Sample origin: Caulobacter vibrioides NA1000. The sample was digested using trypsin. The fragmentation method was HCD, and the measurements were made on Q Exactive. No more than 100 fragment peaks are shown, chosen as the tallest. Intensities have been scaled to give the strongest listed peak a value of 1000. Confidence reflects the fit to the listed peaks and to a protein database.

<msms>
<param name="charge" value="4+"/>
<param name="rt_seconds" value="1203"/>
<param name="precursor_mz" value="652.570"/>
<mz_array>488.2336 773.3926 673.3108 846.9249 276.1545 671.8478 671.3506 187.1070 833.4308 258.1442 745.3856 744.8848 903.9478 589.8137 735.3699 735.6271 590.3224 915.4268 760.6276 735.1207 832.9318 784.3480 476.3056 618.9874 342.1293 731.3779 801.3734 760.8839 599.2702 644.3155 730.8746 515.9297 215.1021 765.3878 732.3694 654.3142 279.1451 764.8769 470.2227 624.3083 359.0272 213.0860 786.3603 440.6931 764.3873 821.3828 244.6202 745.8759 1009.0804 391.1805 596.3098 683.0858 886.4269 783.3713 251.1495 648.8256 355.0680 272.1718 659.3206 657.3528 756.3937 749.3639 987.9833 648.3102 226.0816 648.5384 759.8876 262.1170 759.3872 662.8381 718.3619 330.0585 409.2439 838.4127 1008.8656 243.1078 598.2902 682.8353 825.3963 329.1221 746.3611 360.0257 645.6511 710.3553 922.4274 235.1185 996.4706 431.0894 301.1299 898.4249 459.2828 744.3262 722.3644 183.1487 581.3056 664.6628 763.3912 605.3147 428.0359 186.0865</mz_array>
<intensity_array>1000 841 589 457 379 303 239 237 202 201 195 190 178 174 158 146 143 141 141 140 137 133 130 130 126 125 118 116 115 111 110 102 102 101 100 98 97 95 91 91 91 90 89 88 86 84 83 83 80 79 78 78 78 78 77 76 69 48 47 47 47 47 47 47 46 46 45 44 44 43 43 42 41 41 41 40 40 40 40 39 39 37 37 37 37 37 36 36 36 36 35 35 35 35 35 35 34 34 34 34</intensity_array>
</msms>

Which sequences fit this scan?
1) KLEAHNSRIEYFGFNQGQPDEK: 99%

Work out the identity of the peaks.
488.23 is y4, 773.39 is b13++, 673.31 is y6, 846.92 is b14++, 276.15 is y2, 671.85 is b11++ 13C, 671.35 is b11++, 258.14 is y2-H2O, 745.39 is b12++ 13C, 744.88 is b12++, 903.95 is b15++, 589.81 is b10++, 915.43 is y8, 784.35 is y7-NH3, 342.13 is int(PDE), 801.37 is y7, 599.27 is y5-NH3, 515.93 is b13+++, 764.88 is b13-NH3++, 470.22 is y4-H2O, 213.09 is int(PD), 764.39 is b13-H2O++, 244.62 is y4++, 391.18 is y3, 783.37 is y7-H2O, 987.98 is b17-NH3++, 648.31 is p-NH3++++, 262.12 is int(FN), 662.84 is b11-NH3++, 838.41 is b14-NH3++, 243.11 is int(NQ), 598.29 is y5-H2O, 746.36 is y19+++, 645.65 is b16+++, 996.47 is b17++, 581.31 is b10-NH3++, 664.66 is b17+++, 186.09 is int(QG)